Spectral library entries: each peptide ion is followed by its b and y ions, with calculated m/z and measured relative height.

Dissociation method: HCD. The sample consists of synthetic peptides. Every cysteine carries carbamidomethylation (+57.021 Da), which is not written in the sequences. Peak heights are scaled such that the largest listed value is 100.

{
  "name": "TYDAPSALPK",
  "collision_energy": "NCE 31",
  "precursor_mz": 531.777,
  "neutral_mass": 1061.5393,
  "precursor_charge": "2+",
  "mz_values": [147.113,244.166,265.118,306.689,342.208,357.250,380.145,428.287,451.182,481.253,515.319,612.372,683.409,798.436,819.388,961.499],
  "intensity_values": [2.3,35.7,25.9,2.4,0.4,6.6,31.3,2.0,2.9,1.3,2.4,47.5,30.3,100.0,0.5,5.2],
  "annotation": ["y1","y2","b2","y6^2","y7^2","y3","b3","y4","b4","y9^2","y5","y6","y7","y8","b8","y9"]
}

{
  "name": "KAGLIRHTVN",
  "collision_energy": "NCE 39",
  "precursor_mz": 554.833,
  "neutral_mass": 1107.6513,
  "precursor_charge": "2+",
  "mz_values": [133.061,200.139,232.129,257.161,370.245,439.272,455.267,470.236,488.806,626.337,739.421,852.505,909.526,980.564],
  "intensity_values": [100.0,11.5,5.0,6.5,6.4,12.8,11.5,5.6,9.4,14.5,21.4,5.8,50.7,62.5],
  "annotation": ["y1","b2","y2","b3","b4","b8^2","y8^2","y4","b9^2","y5","y6","y7","y8","y9"]
}

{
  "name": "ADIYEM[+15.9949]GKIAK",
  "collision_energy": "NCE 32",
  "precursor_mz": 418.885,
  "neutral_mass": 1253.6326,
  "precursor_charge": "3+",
  "mz_values": [147.113,187.071,218.150,258.679,300.155,331.234,332.197,396.718,459.329,478.250,516.350,534.792,592.305,663.386,792.428,955.492],
  "intensity_values": [77.1,86.1,61.9,1.4,7.0,33.6,14.4,23.2,9.1,100.0,65.6,11.7,4.7,70.0,57.0,33.8],
  "annotation": ["y1","b2","y2","y5^2","b3","y3","y6^2","y7^2","y4","y8^2","y5","y9^2","y10^2","y6","y7","y8"]
}

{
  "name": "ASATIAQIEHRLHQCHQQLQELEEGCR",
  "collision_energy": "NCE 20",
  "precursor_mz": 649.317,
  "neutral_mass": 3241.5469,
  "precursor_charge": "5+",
  "mz_values": [159.076,175.119,261.110,325.632,331.161,335.150,382.174,392.171,444.245,521.214,631.296,643.341,661.331,704.017,741.016,741.711,763.340,784.398,786.703,827.412,865.107,892.383,908.121,933.777,951.135,991.492,1020.441,1112.064],
  "intensity_values": [8.5,3.6,2.2,3.4,1.7,2.0,4.8,26.5,1.0,45.9,1.8,2.7,1.1,2.9,2.3,8.8,8.7,22.0,0.9,100.0,21.5,4.8,11.9,0.9,1.0,1.0,0.8,0.6],
  "annotation": ["b2","y1","y4^2","y5^2","b4","y2","y6^2","y3","b5","y4","y10^2","b7","b17^3","b18^3","y17^3","b19^3","y6","b20^3","y18^3","b21^3","b22^3","y7","b23^3","y22^3","b24^3","b17^2","y8","b19^2"]
}

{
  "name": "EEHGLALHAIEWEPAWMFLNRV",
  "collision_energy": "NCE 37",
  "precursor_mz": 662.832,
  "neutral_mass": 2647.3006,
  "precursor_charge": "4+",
  "mz_values": [388.230,396.151,444.222,479.741,501.314,536.283,600.804,637.294,648.383,693.844,750.378,758.365,779.423,806.891,958.474,965.503,1071.558,1200.601],
  "intensity_values": [10.0,8.3,19.8,31.1,38.7,16.9,38.3,6.5,100.0,12.4,21.6,19.8,63.0,5.4,9.8,33.1,8.0,7.3],
  "annotation": ["y3","b3","b8^2","b9^2","y4","b10^2","b11^2","b6","y5","b12^2","b7","b13^2","y6","b14^2","b9","y7","b10","b11"]
}

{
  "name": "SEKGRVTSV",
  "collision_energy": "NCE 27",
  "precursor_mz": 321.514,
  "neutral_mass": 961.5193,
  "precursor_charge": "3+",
  "mz_values": [118.086,205.118,217.082,279.653,329.188,379.711,423.227,758.416],
  "intensity_values": [88.4,18.3,92.8,46.3,26.4,100.0,82.9,28.0],
  "annotation": ["y1","y2","b2","b5^2","b6^2","b7^2","b8^2","b7"]
}

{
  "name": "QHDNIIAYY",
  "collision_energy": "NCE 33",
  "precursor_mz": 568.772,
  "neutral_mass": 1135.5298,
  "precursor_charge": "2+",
  "mz_values": [182.081,266.125,304.643,345.145,361.185,381.152,396.704,416.182,495.195,608.279,721.363,792.400,955.463],
  "intensity_values": [84.8,9.6,4.6,77.3,7.9,6.7,2.5,2.9,29.4,100.0,45.3,79.0,11.7],
  "annotation": ["y1","b2","b5^2","y2","b6^2","b3","b7^2","y3","b4","b5","b6","b7","b8"]
}

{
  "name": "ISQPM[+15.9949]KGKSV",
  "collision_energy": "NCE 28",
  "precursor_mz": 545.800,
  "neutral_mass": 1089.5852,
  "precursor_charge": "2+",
  "mz_values": [201.123,205.118,329.182,381.713,390.235,443.744,445.742,487.260,489.258,518.330,665.365,758.387,762.418,886.482,890.476,977.508],
  "intensity_values": [8.8,14.4,5.2,11.6,2.9,11.8,7.9,16.2,36.5,7.5,1.9,2.1,100.0,9.1,5.2,11.2],
  "annotation": ["b2","y2","b3","y7^2","y4","b8^2","y8^2","b9^2","y9^2","y5","y6","b7","y7","b8","y8","y9"]
}

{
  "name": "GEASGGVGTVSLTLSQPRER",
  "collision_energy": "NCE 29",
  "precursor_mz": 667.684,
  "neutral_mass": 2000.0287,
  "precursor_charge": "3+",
  "mz_values": [175.119,187.071,258.108,304.162,345.140,386.707,402.162,557.315,558.252,593.831,643.365,693.889,722.399,771.934,800.444,828.955,872.471,907.990],
  "intensity_values": [7.5,44.9,15.5,3.1,6.1,2.5,2.1,1.9,2.9,12.0,9.7,16.2,100.0,16.7,30.5,67.8,66.5,43.3],
  "annotation": ["y1","b2","b3","y2","b4","y6^2","b5","y4","b7","y10^2","y11^2","y12^2","y13^2","y14^2","y15^2","y16^2","y17^2","y18^2"]
}

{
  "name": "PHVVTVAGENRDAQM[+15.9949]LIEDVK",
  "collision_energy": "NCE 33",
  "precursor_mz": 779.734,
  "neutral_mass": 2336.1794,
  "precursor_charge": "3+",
  "mz_values": [147.113,235.119,246.181,334.187,361.208,433.256,490.251,534.303,603.335,633.372,638.326,737.873,811.391,852.915,902.449,952.973,1002.507,1004.516,1052.041],
  "intensity_values": [18.6,100.0,26.2,18.1,8.2,4.9,7.5,1.2,3.5,1.5,1.4,1.6,4.2,1.4,2.7,4.3,7.1,1.4,5.4],
  "annotation": ["y1","b2","y2","b3","y3","b4","y4","b5","y5","b6","b12^2","b14^2","b15^2","y15^2","y16^2","y17^2","y18^2","b10","y19^2"]
}